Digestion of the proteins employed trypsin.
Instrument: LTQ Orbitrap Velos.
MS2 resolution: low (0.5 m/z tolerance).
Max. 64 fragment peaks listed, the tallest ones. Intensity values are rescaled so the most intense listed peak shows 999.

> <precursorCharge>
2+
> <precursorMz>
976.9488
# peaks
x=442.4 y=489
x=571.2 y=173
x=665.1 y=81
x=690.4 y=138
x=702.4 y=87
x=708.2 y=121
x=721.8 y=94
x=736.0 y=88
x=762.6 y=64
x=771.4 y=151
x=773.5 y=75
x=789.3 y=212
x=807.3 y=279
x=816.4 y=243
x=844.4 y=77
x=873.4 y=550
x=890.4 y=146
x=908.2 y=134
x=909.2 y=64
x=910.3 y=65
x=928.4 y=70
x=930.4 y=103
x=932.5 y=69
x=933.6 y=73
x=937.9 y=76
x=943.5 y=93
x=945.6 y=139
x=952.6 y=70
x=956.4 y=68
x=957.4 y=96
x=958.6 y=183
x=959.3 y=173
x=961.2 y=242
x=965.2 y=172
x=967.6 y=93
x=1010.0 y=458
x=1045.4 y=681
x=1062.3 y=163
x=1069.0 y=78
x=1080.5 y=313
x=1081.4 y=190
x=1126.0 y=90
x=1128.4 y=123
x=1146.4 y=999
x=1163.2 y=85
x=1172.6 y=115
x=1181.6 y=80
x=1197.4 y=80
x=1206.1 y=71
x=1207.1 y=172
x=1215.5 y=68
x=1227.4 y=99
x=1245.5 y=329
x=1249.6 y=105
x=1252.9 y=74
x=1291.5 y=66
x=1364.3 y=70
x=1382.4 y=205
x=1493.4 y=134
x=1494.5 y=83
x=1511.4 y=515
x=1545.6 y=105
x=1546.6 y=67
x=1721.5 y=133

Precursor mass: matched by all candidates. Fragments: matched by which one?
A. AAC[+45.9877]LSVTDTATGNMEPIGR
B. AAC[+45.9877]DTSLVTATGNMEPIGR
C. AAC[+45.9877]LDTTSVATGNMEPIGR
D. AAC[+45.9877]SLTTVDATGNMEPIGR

It is B, AAC[+45.9877]DTSLVTATGNMEPIGR.

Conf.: confident
Assignments: 1146.4 y11, 1045.4 y10, 873.4 y8, 1511.4 b15, 442.4 y4, 1245.5 y12, 1080.5 b11, 807.3 b8, 816.4 y7, 961.2 b10-H2O, 789.3 b8-H2O, 1382.4 b14, 1081.4 b11 13C, 571.2 y5, 1062.3 b11-H2O, 890.4 b9-H2O, 690.4 b7-H2O, 908.2 b9, 1721.5 b17, 1128.4 y11-H2O, 708.2 b7, 957.4 y9-NH3, 967.6 prec-H2O++, 702.4 y6, 932.5 y18-H2O++, 956.4 y9-H2O, 909.2 b9 13C